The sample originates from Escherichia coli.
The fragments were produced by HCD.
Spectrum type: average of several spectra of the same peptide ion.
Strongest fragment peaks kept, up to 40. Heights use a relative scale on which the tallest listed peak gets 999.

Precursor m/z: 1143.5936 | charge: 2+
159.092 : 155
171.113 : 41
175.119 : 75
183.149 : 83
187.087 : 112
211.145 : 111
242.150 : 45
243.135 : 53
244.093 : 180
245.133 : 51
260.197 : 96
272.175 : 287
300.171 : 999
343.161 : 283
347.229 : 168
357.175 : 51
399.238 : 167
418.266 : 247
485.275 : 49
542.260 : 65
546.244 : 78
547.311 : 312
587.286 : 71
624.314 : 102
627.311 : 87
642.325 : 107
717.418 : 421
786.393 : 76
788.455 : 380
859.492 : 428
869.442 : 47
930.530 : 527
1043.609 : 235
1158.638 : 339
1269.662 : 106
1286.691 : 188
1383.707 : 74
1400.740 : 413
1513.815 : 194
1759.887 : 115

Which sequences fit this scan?
LWVQDMLNQDIAAAGIEASLK 99%

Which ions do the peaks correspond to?
imm(W) 159.092, int. GI 171.113, int. AGI 242.150, int. IE 243.135, int. QD 244.093, int. ML 245.133, y2 260.197, a2 272.175, b2 300.171, int. VQD 343.161, y3 347.229, int. QDI 357.175, b3 399.238, y4 418.266, y5 547.311, b5-H2O 624.314, b5 642.325, y7 717.418, y8 788.455, y9 859.492, y10 930.530, y11 1043.609, y12 1158.638, y13-NH3 1269.662, y13 1286.691, y14-NH3 1383.707, y14 1400.740, y15 1513.815, y17 1759.887

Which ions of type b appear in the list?
b2, b3 and b5.

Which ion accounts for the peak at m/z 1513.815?
The peak at m/z 1513.815 belongs to y15, i.e. the last 15 residues (LNQDIAAAGIEASLK), charge 1+.

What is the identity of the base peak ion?
m/z 300.171 is b2: the first 2 residues (LW), charge 1+.

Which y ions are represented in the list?
y2, y3, y4, y5, y7, y8, y9, y10, y11, y12, y13, y14, y15 and y17.